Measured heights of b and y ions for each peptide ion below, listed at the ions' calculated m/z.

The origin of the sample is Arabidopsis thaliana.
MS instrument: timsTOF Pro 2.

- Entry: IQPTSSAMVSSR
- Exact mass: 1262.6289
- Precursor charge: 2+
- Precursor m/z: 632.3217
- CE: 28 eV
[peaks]
[242.150,39] b2;
[262.151,82] y2;
[579.292,82] y5;
[737.361,76] y7;
[824.393,23] y8;
[925.441,49] y9;
[1022.494,100] y10
END

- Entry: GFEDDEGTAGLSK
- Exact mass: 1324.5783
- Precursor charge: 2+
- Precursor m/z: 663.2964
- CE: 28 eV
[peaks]
[334.140,54] b3;
[404.250,100] y4;
[576.335,66] y6;
[633.357,63] y7;
[762.399,47] y8;
[992.453,61] y10;
[1121.496,14] y11
END

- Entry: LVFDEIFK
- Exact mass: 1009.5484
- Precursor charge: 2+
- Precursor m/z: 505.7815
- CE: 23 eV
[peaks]
[360.228,32] b3;
[536.308,28] y4;
[651.335,29] y5;
[717.382,15] b6;
[798.403,100] y6;
[897.472,64] y7
END